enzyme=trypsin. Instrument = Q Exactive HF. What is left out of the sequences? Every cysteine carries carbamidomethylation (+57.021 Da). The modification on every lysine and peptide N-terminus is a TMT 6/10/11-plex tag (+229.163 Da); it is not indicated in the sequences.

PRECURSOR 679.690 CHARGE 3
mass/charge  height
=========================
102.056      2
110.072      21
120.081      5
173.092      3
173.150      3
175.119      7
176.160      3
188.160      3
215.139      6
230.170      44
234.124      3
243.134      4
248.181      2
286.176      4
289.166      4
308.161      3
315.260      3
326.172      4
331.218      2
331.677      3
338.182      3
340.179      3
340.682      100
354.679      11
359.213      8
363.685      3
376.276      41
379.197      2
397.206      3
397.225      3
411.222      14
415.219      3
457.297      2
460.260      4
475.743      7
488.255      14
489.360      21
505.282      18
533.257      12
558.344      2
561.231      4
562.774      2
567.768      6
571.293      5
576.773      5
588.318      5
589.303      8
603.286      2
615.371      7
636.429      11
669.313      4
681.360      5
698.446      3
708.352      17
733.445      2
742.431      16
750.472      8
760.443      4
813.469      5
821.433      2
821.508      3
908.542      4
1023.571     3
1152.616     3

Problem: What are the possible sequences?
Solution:
1. EEM[+15.9949]HLEDSANFIK [fairly high]

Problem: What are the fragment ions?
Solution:
230.17  intact tag
376.28  y1
489.36  y2
110.07  H immonium
708.35  b4-CH4SO
488.26  b2
636.43  y3
359.21  b1
750.47  y4
120.08  F immonium
571.29  b3-CH4SO
908.54  y6
460.26  a2
821.51  y5
1152.62  y8
1023.57  y7
331.22  a1
102.06  E immonium
733.45  y4-NH3
821.43  b5-CH4SO